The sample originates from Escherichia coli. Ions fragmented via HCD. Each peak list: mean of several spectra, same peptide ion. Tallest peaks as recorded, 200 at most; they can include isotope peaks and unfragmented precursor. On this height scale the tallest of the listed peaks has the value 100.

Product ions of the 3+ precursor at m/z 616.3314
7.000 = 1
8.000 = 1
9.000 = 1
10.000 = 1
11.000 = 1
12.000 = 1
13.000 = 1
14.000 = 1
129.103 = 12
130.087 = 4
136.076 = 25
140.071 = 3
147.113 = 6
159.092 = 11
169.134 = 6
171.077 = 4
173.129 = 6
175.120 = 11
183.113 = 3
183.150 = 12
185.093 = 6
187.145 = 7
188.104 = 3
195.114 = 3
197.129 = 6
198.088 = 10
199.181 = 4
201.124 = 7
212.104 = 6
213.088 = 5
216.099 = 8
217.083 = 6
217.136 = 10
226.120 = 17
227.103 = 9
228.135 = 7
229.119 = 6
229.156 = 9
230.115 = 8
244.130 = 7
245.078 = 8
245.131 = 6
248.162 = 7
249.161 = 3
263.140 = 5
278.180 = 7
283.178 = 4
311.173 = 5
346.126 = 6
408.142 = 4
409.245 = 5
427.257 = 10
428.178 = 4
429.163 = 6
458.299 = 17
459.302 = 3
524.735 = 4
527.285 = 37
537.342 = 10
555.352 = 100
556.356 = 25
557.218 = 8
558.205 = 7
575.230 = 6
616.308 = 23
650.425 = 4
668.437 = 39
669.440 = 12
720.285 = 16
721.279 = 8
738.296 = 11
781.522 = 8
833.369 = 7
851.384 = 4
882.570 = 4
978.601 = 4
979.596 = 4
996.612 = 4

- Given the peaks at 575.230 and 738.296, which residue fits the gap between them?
  The difference is 163.066, which corresponds to tyrosine (Y), residue mass 163.063.

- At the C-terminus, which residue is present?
  Lysine [K].

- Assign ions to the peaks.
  [(129.103, "y1-18"), (130.087, "y1-17"), (136.076, "immonium Y"), (147.113, "y1"), (188.104, "int(NT-28)"), (195.114, "int(PP)"), (198.088, "int(NT-18)"), (212.104, "b2-18"), (213.088, "b2-17"), (216.099, "int(NT)"), (217.083, "int(TD)"), (228.135, "int(IN)"), (230.115, "b2"), (245.078, "int(DE)"), (248.162, "y2"), (278.180, "y5^2"), (346.126, "int(TDE)"), (408.142, "int(DEY)"), (409.245, "int(PPLT)"), (428.178, "b4-18"), (429.163, "b4-17"), (458.299, "y4"), (459.302, "y4 M+1"), (537.342, "y5-18"), (555.352, "y5"), (556.356, "y5 M+1"), (557.218, "b5-18"), (558.205, "b5-17"), (575.230, "b5"), (650.425, "y6-18"), (668.437, "y6"), (669.440, "y6 M+1"), (720.285, "b6-18"), (721.279, "b6-18 M+1"), (738.296, "b6"), (781.522, "y7"), (833.369, "b7-18"), (851.384, "b7"), (882.570, "y8"), (978.601, "y9-18"), (979.596, "y9-18 M+1"), (996.612, "y9")]

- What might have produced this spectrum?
  QTTDEYINTILPPLTK (high)

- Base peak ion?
  m/z 555.352: y5, the last 5 residues (PPLTK), charge 1+.

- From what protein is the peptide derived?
  Inducible lysine decarboxylase (cadA, P0A9H3), residues 119 to 134.

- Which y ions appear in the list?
  y1, y2, y4, y5, y6, y7, y8 and y9.

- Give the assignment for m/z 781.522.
  m/z 781.522 = y7; the last 7 residues (ILPPLTK), charge 1+.